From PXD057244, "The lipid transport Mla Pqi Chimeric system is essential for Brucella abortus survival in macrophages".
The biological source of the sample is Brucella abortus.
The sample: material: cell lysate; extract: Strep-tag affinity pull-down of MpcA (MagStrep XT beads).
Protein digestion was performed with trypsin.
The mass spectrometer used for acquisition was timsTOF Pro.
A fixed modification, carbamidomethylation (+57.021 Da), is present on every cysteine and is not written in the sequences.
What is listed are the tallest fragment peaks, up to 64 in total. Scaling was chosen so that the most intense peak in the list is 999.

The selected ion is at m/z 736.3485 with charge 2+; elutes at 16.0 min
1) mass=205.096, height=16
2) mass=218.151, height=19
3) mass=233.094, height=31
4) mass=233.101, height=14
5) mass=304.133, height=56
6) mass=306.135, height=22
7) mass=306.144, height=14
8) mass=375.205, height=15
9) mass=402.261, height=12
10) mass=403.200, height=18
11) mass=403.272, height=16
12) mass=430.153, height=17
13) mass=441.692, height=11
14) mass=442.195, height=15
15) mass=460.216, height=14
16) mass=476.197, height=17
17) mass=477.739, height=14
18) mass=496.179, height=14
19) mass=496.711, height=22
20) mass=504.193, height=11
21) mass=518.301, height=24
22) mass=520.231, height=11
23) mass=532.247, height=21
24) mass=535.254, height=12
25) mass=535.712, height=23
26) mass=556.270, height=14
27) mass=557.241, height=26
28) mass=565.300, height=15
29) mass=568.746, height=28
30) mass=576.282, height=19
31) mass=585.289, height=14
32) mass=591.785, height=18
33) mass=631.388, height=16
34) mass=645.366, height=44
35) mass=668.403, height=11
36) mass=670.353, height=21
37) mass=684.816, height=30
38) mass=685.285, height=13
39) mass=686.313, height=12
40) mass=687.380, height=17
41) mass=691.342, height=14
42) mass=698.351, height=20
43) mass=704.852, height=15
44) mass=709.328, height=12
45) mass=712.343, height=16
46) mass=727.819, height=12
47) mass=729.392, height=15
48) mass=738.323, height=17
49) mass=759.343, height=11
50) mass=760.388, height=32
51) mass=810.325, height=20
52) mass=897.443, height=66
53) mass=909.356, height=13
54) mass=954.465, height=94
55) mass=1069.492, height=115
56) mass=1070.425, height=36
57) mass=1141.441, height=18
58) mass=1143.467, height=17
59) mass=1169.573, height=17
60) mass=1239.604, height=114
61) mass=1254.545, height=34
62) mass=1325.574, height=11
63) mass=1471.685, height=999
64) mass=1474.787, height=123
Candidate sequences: {"TMAVDGHDQDAIAK": "99%"}
Mods: none | Chemical formula: C60H98N18O23S | Bond coverage: 11 of 13 | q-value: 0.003 | Species: Brucella abortus | Observed mass: 1470.682 Da | Cleavage: one end was not made by the enzyme | Order not shown by the fragments: T1-M2, Q9-D10
Fragment annotation: y_2 (218.151) | y_6 (645.366) | y_7 (760.388) | y_8 (897.443) | y_9 (954.465) | y_9^2+ (477.739) | y_10 (1069.492) | y_10^2+ (535.254) | y_12 (1239.604) | b_2 (233.094) | b_3 (304.133) | b_4 (403.200) | b_10 (1070.425) | b_10^2+ (535.712) | b_11 (1141.441) | b_12 (1254.545) | b_13 (1325.574) | b_6-H2O (557.241) | a_4 (375.205) | precursor-NH3^2+ (727.819) | precursor (1471.685) | internal-HDQD (496.179)